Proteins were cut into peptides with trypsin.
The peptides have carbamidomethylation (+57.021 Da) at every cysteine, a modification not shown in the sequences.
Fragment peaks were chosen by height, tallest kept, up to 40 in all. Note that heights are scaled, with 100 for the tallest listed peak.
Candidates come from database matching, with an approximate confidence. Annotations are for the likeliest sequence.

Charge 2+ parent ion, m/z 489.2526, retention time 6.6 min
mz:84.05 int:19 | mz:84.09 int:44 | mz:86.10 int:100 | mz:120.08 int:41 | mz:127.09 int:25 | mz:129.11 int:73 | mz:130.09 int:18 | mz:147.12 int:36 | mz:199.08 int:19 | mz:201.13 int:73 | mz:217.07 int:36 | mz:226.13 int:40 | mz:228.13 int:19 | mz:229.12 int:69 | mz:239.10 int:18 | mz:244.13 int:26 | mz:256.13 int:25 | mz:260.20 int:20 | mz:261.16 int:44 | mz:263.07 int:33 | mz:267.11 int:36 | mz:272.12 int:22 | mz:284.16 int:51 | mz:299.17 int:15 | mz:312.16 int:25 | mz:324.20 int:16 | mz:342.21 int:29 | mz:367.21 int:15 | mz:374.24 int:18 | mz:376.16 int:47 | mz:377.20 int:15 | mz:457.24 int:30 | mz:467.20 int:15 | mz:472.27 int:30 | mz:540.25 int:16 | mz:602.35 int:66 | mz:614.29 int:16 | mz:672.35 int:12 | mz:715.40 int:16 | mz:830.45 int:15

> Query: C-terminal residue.
K, that is, lysine.

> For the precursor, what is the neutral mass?
Take the m/z, subtract 1.00728, multiply what remains by 2, and you get 976.491 Da.

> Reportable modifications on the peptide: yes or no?
Yes. To report: oxidation on M1.

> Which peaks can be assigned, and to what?
129.11 y1-H2O, 602.35 y5, 376.16 b3, 261.16 y2, 147.12 y1, 263.07 b2, 457.24 int DILD, 342.21 int DIL, 244.13 y2-NH3, 312.16 b3-CH4SO, 199.08 b2-CH4SO, 374.24 y3, 830.45 y7

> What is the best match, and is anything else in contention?
  M[Oxidation]DILDLNK (99%)